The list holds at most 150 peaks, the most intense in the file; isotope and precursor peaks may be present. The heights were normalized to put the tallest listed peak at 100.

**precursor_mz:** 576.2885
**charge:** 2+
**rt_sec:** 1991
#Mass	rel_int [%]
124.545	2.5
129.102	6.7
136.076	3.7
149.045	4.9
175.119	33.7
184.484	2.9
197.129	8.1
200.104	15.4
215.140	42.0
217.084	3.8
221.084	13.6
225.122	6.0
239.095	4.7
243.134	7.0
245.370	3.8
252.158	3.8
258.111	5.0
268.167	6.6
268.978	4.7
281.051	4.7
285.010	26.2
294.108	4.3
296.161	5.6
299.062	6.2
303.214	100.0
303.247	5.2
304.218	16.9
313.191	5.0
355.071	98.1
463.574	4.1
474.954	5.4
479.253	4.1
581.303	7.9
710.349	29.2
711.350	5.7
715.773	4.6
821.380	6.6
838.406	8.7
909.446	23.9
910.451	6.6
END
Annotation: 303.214 -> y2, 215.140 -> a2, 175.119 -> y1, 710.349 -> y5, 909.446 -> y7, 304.218 -> y2 iso1, 200.104 -> internal AQ, 838.406 -> y6, 581.303 -> y4, 243.134 -> b2, 821.380 -> y6-17, 910.451 -> y7 iso1, 225.122 -> b2-18, 711.350 -> y5 iso1, 296.161 -> b3-18, 258.111 -> internal QE, 136.076 -> imm(Y)
Proposed peptide: ELAQEYDKR
How sure: 99%
Alternatives: none found
PTMs: none | Molecular formula: C49H78N14O18 | Monoisotopic mass: 1150.5619 Da | Precursor error: +0.5 ppm | Intensity explained: 58%

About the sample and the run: Source species: Homo sapiens. Fragmented using HCD.